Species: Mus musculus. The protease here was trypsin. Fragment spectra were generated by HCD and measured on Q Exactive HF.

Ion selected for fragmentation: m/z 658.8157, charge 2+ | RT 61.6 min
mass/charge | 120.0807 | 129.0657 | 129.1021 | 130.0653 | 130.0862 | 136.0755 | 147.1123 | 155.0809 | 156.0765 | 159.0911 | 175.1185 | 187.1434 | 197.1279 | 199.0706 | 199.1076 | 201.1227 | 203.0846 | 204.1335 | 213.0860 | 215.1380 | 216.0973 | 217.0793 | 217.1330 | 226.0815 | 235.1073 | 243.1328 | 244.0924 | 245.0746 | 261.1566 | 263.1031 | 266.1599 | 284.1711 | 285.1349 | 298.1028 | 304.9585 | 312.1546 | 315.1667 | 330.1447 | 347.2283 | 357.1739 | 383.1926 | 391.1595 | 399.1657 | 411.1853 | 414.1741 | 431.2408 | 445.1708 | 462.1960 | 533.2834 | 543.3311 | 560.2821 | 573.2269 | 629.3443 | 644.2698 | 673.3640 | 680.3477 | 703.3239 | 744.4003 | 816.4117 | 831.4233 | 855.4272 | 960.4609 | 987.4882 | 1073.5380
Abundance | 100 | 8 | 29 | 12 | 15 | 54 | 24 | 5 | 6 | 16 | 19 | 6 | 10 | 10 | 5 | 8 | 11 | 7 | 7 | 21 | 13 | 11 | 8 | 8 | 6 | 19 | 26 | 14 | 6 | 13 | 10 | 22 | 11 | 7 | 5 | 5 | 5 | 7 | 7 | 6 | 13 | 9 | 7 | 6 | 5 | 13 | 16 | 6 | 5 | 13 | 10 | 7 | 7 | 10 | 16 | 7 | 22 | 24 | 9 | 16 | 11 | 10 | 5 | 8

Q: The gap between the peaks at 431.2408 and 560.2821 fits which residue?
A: The gap equals 129.0413 and corresponds to glutamate (E), which has a residue mass of 129.0426.

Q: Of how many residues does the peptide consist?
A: It has 11 residues.

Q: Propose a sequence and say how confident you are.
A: (-17.03)-QAFDQALEFHK (confidence 0.99)

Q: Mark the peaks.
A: 120.0807 -> imm. F; 129.1021 -> y1-H2O; 147.1123 -> y1; 744.4003 -> y6; 284.1711 -> y2; 445.1708 -> b4; 673.3640 -> y5; 130.0862 -> y1-NH3; 431.2408 -> y3; 855.4272 -> y7-NH3; 644.2698 -> b6; 560.2821 -> y4; 266.1599 -> y2-H2O; 391.1595 -> int(FDQ); 330.1447 -> b3; 573.2269 -> b5; 462.1960 -> int(AFDQ); 414.1741 -> int(EFH); 155.0809 -> a2; 987.4882 -> y8

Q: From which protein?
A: AT-rich interactive domain-containing protein 4B (Arid4b, A2CG63), residues 247 to 257.